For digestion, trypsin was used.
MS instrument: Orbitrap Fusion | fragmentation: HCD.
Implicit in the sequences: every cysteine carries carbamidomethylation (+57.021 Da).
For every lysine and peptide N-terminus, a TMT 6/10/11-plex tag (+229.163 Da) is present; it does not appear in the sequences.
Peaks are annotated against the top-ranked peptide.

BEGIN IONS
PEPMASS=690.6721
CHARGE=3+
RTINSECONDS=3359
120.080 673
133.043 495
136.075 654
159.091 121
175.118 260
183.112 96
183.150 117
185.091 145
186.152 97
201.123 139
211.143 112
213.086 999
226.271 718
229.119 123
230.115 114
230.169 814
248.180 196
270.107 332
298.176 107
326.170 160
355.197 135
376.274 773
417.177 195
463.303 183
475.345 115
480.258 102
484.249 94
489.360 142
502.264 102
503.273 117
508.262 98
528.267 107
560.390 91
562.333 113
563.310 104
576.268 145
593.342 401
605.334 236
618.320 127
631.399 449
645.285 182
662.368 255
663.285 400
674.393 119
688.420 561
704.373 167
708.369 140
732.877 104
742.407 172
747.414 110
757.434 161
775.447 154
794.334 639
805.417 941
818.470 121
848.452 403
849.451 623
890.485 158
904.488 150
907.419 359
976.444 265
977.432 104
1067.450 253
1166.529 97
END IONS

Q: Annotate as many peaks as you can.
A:
| m/z | ion |
|---|---|
| 175.118 | y(1) +R |
| 480.258 | y(4) +SAF |
| 593.342 | y(5) +I |
| 708.369 | y(6) +D |
| 805.417 | y(7) +P |
| 904.488 | y(8) +V |
| 576.268 | b(3) +CGE |
| 663.285 | b(4) +S |
| 794.334 | b(5) +M |
| 907.419 | b(6) +L |
| 1067.450 | b(7) +C |
| 1166.529 | b(8) +V |
| 645.285 | b(4)-H2O |
| 326.170 | int(PDI) |
| 120.080 | immonium F |
| 133.043 | immonium C(cam) |
| 230.169 | tag ion |

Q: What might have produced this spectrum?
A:
#1 CGESMLCVVPDISAFR | secure

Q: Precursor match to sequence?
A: The error is -0.1 ppm relative to the theoretical m/z of 690.6722.

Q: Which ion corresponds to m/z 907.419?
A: m/z 907.419 is identified as b(6), representing the first 6 residues (CGESML), charge 1+.